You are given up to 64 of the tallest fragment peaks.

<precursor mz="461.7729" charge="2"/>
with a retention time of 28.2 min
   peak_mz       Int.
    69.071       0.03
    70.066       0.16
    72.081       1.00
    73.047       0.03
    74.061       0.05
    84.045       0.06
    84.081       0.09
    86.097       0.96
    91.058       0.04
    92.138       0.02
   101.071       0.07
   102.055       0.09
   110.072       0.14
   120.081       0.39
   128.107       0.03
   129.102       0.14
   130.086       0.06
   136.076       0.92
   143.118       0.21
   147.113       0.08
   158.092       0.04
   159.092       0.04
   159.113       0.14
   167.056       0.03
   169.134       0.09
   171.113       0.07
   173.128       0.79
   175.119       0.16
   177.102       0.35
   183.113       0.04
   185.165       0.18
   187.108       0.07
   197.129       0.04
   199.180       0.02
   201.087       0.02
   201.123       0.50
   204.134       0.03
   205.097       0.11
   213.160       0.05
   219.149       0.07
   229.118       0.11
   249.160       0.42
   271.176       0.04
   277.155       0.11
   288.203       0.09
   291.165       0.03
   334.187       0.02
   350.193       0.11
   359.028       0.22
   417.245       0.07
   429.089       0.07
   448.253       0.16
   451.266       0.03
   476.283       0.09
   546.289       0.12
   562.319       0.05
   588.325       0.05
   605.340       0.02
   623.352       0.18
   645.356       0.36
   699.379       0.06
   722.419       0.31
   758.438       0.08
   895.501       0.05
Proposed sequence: TVVFTSIR
Probability correct: 99%
Alternatives: none found
Modifications: none
Elemental formula: C42H71N11O12
Share of listed intensity explained: 46%
Bonds covered: 5 of 7
Source protein: tRNA-2-methylthio-N(6)-dimethylallyladenosine synthase (miaB, B5Y8R7)
Location: 393-400
Organism: Coprothermobacter proteolyticus
Marked peaks:
y1 175.119
y2 288.203
y4 476.283
y5 623.352
y6 722.419
b2 201.123
y1-NH3 158.092
y2-NH3 271.176
y5-H2O 605.340
b2-H2O 183.113
a1 74.061
a2 173.128
imm. V 72.081
imm. L/I 86.097
imm. F 120.081

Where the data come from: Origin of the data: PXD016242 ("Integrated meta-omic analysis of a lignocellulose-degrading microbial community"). Sample details: organism: SEM1b microbial consortium (Ruminiclostridium thermocellum, Coprothermobacter proteolyticus, Methanothermobacter thermautotrophicus and others); material: cells from culture; medium: spruce cellulose medium; time: 23 h. The proteins underwent trypsin digestion. Recorded with HCD fragmentation (instrument: Q Exactive).